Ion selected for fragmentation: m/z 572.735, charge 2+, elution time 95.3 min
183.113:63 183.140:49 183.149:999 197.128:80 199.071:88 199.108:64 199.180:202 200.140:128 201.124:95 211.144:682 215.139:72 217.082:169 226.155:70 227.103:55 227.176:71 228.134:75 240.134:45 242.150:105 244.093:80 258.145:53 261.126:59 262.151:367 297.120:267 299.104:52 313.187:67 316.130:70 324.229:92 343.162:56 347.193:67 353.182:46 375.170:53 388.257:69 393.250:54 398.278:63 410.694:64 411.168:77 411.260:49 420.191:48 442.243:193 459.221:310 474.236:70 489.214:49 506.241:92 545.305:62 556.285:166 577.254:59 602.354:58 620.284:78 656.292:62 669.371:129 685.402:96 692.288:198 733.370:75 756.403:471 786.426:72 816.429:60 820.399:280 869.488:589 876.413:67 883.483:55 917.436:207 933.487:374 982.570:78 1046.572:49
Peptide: FSGM[Oxidation]GVWEES
Probability correct: 0.60
Annotation: 217.08 [y2-H2O], 577.25 [b6-H2O]

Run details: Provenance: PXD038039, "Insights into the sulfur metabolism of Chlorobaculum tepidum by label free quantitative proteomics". The sample analysed here came from Chlorobaculum tepidum TLS. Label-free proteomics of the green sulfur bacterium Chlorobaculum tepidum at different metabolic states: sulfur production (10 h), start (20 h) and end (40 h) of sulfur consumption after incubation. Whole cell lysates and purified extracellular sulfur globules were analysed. Experimental condition: material: whole cell lysate; time: 40 hours post incubation. The digestion used trypsin. The fragments were produced by HCD.